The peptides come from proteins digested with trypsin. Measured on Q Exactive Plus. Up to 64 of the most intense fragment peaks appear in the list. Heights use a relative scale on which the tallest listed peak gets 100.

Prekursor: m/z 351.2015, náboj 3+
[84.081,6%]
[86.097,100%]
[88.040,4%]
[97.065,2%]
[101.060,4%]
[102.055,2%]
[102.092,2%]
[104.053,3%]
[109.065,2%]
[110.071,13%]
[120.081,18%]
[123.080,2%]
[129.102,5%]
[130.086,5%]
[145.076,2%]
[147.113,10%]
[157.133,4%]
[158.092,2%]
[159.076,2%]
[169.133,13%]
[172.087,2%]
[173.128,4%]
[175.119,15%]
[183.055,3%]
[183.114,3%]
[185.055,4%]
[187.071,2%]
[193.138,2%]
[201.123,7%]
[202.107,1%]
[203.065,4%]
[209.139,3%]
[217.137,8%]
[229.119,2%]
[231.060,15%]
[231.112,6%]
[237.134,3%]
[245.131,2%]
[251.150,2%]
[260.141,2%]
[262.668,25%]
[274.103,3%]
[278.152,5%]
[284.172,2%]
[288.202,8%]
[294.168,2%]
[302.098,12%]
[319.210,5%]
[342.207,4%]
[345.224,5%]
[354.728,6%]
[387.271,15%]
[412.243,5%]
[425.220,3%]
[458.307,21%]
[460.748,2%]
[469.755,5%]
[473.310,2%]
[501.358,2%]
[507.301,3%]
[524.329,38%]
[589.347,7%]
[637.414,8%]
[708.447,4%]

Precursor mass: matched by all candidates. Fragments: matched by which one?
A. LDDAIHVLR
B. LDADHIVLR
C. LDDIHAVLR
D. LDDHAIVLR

Which one? A, LDDAIHVLR. Series b and y, matched ions: 12 for A, 8 for B, 9 for C and 8 for D.

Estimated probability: 99%
Fragment ions:
86.10	immonium L/I
88.04	immonium D
110.07	immonium H
158.09	y1-NH3
159.08	internal DA-CO
175.12	y1
187.07	internal DA
201.12	a2
203.07	internal DD-CO
209.14	internal HV-CO
229.12	b2
231.06	internal DD
237.13	internal HV
251.15	internal IH
262.67	y4²⁺
288.20	y2
302.10	internal DDA
319.21	y5²⁺
354.73	y6²⁺
387.27	y3
412.24	y7²⁺
460.75	y8-H2O²⁺
469.76	y8²⁺
507.30	y4-NH3
524.33	y4
637.41	y5
708.45	y6